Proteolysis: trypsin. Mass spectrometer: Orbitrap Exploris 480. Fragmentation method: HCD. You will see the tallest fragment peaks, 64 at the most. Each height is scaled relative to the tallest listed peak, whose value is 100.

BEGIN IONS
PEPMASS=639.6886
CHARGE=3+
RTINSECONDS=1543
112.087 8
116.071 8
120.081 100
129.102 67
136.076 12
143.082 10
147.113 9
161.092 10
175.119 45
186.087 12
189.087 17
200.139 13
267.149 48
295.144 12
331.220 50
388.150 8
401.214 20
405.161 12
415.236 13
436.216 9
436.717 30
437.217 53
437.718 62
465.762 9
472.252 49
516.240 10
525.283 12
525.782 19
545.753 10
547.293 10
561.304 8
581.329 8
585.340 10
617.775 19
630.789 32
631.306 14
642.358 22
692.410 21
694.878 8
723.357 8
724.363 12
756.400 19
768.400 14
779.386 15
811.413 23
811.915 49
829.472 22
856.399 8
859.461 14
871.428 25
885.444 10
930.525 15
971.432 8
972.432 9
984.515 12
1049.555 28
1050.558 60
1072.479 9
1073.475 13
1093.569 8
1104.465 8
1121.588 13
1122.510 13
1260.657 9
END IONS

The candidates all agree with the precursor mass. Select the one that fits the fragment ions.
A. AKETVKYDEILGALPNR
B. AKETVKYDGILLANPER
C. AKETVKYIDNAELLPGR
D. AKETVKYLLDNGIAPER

Answer: D

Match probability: 0.99
Marked peaks:
m/z 472.252: y4
m/z 175.119: y1
m/z 871.428: y8
m/z 642.358: y6
m/z 401.214: y3
m/z 756.400: y7
m/z 859.461: y15++
m/z 200.139: b2
m/z 136.076: immonium Y
m/z 984.515: y9
m/z 585.340: y5
m/z 436.216: y8++
m/z 1260.657: y11
m/z 694.878: y12++
m/z 112.087: immonium R-NH3
m/z 581.329: b10++